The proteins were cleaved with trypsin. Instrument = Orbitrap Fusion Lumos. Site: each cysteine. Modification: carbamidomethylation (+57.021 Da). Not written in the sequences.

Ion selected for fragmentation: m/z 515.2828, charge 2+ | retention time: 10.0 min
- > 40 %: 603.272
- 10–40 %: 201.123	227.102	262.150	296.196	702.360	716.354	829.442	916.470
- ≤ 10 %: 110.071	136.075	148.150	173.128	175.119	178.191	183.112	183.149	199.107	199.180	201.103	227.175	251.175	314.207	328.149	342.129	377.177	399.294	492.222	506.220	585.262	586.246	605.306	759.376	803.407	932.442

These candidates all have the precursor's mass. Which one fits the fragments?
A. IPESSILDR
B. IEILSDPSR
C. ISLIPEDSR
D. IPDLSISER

C, namely ISLIPEDSR.

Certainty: secure, 99%
Matched peaks: 175.119 = y1 | 262.150 = y2 | 377.177 = y3 | 506.220 = y4 | 603.272 = y5 | 716.354 = y6 | 829.442 = y7 | 916.470 = y8 | 201.123 = b2 | 314.207 = b3 | 585.262 = y5-H2O | 586.246 = y5-NH3 | 183.112 = b2-H2O | 296.196 = b3-H2O | 173.128 = a2 | 199.107 = internal PE-CO | 199.180 = internal LI-CO | 227.102 = internal PE | 227.175 = internal LI | 342.129 = internal PED